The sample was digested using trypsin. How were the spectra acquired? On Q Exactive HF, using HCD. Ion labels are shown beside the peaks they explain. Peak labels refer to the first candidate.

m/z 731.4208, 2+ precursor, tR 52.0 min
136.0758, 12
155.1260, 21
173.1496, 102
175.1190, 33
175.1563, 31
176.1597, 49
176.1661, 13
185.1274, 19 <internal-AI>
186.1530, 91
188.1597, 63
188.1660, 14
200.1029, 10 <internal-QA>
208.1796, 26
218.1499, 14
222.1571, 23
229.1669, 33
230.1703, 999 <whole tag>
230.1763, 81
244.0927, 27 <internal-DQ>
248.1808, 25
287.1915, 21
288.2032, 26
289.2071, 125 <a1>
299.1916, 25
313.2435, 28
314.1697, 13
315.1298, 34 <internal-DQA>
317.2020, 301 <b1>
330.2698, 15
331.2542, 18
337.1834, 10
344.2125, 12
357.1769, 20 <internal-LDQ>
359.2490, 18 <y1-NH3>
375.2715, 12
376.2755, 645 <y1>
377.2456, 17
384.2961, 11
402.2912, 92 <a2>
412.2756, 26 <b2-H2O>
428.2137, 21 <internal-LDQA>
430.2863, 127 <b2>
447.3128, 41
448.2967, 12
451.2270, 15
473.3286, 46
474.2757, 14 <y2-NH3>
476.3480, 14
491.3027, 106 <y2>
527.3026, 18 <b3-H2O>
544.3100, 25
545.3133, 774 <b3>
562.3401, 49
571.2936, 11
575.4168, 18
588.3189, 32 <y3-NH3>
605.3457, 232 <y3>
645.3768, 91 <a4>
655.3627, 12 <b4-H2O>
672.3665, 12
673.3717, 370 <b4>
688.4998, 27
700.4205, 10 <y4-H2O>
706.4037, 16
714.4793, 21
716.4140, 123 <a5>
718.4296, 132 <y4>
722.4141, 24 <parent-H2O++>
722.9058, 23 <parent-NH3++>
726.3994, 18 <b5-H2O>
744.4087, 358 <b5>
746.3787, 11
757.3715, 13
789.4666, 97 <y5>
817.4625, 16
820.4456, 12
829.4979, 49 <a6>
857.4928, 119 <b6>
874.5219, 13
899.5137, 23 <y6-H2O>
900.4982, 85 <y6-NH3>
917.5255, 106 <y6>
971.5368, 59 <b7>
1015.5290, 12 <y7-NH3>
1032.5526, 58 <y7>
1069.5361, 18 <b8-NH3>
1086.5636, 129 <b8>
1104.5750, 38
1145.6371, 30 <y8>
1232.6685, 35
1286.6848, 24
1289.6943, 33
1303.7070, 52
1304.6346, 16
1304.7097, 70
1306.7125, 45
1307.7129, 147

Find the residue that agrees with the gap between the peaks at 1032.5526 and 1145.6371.
The interval measures 113.0845 and matches leucine or isoleucine (L/I), residue mass 113.0841.

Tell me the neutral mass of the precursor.
Evaluating 2 × (m/z − 1.00728) gives 1460.827 Da.

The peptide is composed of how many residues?
The peptide has 9 residues.

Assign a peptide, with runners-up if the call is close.
* [TMT6plex]-SLDQAINDK[TMT6plex], 99%

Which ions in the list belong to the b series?
b1, b2, b3, b4, b5, b6, b7 and b8.